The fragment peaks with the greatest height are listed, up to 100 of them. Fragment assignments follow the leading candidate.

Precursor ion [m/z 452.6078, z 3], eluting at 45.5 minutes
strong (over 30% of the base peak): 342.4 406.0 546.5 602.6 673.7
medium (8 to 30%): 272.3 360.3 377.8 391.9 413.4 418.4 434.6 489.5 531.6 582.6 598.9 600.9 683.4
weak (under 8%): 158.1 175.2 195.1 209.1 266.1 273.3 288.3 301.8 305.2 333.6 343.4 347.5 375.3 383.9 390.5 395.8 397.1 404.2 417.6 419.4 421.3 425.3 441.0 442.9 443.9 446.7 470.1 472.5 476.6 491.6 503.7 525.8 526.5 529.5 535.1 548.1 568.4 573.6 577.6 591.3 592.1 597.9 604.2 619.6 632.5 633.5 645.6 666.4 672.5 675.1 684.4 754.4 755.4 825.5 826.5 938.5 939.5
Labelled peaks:
175.2 → y1 +R
375.3 → y3 +SL
489.5 → y4 +N
546.5 → y5 +G
683.4 → y6 +H
342.4 → y6++
754.4 → y7 +A
377.8 → y7++
825.5 → y8 +A
413.4 → y8++
470.1 → y9++ +I
418.4 → b1 +(+304.21)-L
531.6 → b2 +I
602.6 → b3 +A
673.7 → b4 +A
406.0 → b5++ +H
434.6 → b6++ +G
491.6 → b7++ +N
535.1 → b8++ +S
582.6 → b9-H2O++
419.4 → b1 iso1
684.4 → y6 iso1
755.4 → y7 iso1
826.5 → y8 iso1
Call: (+304.21)-LIAAHGNSLR
Certainty: high, 99%
Mods: a TMTpro tag on the N-terminus
Monoisotopic mass: 1354.8006 Da
Error: +0.7 ppm
Backbone bonds with an ion: 9 of 9
Specificity: one end was not made by the enzyme
Order not fixed by the main ion series: none

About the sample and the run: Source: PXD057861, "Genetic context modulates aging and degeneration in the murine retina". Species of origin: Mus musculus. Sample details: material: retina; mixed conditions: nine mouse strains at 4, 12 and 18 months, both sexes, plus pooled carrier channel. The enzyme used for digestion was trypsin. Precursors were fragmented using CID; instrument: Orbitrap Eclipse. Fragment tolerance: 0.5 m/z.